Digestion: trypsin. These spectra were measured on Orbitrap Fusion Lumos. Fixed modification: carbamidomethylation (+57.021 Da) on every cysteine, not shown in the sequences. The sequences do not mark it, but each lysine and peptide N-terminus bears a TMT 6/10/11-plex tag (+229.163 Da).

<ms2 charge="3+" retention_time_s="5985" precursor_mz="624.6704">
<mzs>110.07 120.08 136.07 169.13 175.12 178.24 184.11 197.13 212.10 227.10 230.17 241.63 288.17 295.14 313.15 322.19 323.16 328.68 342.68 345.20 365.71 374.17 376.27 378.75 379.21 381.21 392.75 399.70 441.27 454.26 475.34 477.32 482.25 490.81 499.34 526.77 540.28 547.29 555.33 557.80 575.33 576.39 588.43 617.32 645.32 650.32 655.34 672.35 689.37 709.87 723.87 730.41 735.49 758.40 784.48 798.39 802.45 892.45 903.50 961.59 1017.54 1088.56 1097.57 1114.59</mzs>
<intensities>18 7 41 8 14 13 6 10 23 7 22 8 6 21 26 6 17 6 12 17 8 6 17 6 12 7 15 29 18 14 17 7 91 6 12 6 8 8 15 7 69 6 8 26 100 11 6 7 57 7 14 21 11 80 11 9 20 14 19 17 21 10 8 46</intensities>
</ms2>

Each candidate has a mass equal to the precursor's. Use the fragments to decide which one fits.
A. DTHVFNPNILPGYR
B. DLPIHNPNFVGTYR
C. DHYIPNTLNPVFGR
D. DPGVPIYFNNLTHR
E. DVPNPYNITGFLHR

C (DHYIPNTLNPVFGR). How many b and y ions does each candidate match? 2 for A, 3 for B, 16 for C, 2 for D and 4 for E.

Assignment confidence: almost certain, 99%
Identified fragments: 110.07 [H immonium], 120.08 [F immonium], 136.07 [Y immonium], 169.13 [internal-PV-CO], 175.12 [y1], 184.11 [internal-PN-CO], 197.13 [internal-PV], 212.10 [internal-PN], 230.17 [whole tag], 241.63 [b2++], 288.17 [y5++], 295.14 [internal-PNT-H2O], 313.15 [internal-PNT], 323.16 [b3++], 345.20 [b1], 379.21 [y3], 454.26 [a2], 482.25 [b2], 526.77 [b7-H2O++], 540.28 [internal-PNTLN], 557.80 [y10++], 575.33 [y5], 617.32 [a3], 645.32 [b3], 672.35 [y6-NH3], 689.37 [y6], 758.40 [b4], 802.45 [y7], 903.50 [y8], 1017.54 [y9], 1097.57 [y10-NH3], 1114.59 [y10]